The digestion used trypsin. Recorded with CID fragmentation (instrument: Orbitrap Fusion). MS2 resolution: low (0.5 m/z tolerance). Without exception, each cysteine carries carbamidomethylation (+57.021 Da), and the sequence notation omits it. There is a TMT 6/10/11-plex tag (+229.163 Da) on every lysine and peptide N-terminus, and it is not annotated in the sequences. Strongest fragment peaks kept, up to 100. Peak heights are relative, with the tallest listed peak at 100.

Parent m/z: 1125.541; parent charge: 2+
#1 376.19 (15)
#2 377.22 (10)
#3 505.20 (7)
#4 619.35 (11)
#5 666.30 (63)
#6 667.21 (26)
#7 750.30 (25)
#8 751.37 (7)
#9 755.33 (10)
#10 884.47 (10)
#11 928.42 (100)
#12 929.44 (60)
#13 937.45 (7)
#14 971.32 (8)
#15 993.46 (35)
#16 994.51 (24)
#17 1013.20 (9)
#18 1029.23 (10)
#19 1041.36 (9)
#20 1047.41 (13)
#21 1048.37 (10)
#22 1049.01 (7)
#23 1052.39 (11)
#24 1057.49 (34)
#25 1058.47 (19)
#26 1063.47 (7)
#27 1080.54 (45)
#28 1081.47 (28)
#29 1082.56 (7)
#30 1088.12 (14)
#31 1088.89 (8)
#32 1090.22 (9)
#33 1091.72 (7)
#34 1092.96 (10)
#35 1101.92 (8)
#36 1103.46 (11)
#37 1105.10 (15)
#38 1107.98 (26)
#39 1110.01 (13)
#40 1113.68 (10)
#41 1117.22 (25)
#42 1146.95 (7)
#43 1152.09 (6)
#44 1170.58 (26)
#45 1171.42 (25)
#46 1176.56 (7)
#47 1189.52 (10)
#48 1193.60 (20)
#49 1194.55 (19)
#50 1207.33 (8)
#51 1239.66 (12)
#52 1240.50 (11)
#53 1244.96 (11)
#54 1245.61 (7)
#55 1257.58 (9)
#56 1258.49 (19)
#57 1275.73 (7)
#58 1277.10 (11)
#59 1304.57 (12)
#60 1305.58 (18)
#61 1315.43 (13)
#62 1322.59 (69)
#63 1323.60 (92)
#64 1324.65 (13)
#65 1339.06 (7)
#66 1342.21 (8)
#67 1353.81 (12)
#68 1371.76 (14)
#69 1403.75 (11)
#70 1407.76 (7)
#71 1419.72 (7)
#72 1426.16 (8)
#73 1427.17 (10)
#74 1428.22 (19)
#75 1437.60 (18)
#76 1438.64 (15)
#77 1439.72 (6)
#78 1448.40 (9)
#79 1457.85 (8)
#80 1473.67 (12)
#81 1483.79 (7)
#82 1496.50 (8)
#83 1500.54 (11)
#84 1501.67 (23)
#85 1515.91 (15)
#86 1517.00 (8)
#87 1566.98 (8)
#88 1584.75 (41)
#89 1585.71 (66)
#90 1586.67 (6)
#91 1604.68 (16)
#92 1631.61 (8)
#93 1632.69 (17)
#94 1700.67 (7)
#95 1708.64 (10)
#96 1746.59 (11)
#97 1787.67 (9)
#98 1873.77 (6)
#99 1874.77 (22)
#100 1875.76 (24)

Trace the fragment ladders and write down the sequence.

With a charge of 2+, the precursor at m/z 1125.541 amounts to 2249.067 Da as a neutral molecule.

y series, read from the C-terminus, beginning at water plus a proton (19.018):
y1 376.19: +357.17 = K(+229.16)
y2 505.20: +129.01 = E
y3 619.35: +114.15 = N
y4 750.30: +130.95 = M
y6 993.46: +243.16 = a gap (could be D + Q, or E + N, or G + W, or R + S, in either order)
y7 1080.54: +87.08 = S
y8 1193.60: +113.06 = L/I
y9 1322.59: +128.99 = E
y10 1437.60: +115.01 = D
y11 1584.75: +147.15 = F
y? 1873.77: +289.02 = a gap (could be C(+57.02) + E, in either order)
Interval from the last y ion to the full peptide (MH+): 376.30 = F with the terminal +229.16

Reading the b ions from the N-terminus, with a proton (1.007) as the start:
b1 377.22: +376.21 = F with the terminal +229.16
b? 666.30: +289.08 = a gap (could be C(+57.02) + E, in either order)
b? 928.42: +262.12 = a gap (could be D + F, or D + M(+15.99), or M + M, or V + Y, in either order)
b? 1057.49: +129.07 = E
b? 1170.58: +113.09 = L/I
b? 1257.58: +87.00 = S
b? 1500.54: +242.96 = a gap (could be D + Q, or E + N, or G + W, or R + S, in either order)
b? 1631.61: +131.07 = M
b? 1874.77: +243.16 = a gap (could be D + Q, or E + N, or G + W, or R + S, in either order)
Between the last b ion and the whole peptide (MH+ - H2O): 357.29 = K(+229.16)

Partial sequence: F{289.08}FDELS{242.96}MNEK. L stands for leucine or isoleucine, which have the same mass.

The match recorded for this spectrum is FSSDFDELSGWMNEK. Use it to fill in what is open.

- SSD: calculated 289.091, observed 289.08
- GW: calculated 243.101, observed 242.96
Whole peptide: calculated 2249.072 Da, measured 2249.067.

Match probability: 0.99
Fragment ions: 376.19 is y(1), 377.22 is b(1), 505.20 is y(2), 619.35 is y(3), 666.30 is b(4), 667.21 is b(4) iso1, 750.30 is y(4), 751.37 is y(4) iso1, 928.42 is b(6), 929.44 is b(6) iso1, 937.45 is y(14)++, 993.46 is y(6), 994.51 is y(6) iso1, 1057.49 is b(7), 1058.47 is b(7) iso1, 1063.47 is y(7)-NH3, 1080.54 is y(7), 1081.47 is y(7) iso1, 1170.58 is b(8), 1176.56 is y(8)-NH3, 1193.60 is y(8), 1194.55 is y(8) iso1, 1257.58 is b(9), 1305.58 is y(9)-NH3, 1322.59 is y(9), 1419.72 is y(10)-H2O, 1437.60 is y(10), 1438.64 is y(10) iso1, 1500.54 is b(11), 1584.75 is y(11), 1631.61 is b(12), 1873.77 is y(14), 1874.77 is b(14), 1875.76 is b(14) iso1